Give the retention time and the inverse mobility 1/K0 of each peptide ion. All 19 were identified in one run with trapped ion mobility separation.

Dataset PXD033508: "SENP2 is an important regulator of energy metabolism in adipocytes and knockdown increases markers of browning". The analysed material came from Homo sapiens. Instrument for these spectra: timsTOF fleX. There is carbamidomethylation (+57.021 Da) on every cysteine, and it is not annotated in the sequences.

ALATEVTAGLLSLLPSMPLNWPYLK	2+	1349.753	81.1	1.355
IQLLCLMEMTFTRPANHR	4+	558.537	74.7	0.794
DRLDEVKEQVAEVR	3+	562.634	24.5	0.820
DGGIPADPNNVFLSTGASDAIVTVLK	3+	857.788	77.9	1.073
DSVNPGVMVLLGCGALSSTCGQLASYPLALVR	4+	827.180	79.9	1.056
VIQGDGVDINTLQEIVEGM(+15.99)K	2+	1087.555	66.6	1.186
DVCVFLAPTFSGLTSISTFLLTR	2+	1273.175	81.2	1.352
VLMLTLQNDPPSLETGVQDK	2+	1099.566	50.7	1.202
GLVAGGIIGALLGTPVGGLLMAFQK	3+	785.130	81.8	1.018
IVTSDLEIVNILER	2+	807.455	71.3	1.043
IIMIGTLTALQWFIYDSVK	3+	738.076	81.1	0.932
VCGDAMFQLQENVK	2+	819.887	37.5	1.030
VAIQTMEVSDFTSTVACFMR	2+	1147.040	79.4	1.246
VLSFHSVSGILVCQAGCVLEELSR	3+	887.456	79.9	0.990
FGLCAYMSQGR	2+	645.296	36.8	0.910
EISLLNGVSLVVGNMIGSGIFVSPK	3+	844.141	81.1	1.086
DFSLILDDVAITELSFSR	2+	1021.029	81.1	1.168
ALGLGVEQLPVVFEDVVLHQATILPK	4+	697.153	80.2	0.915
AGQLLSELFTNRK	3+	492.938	46.7	0.754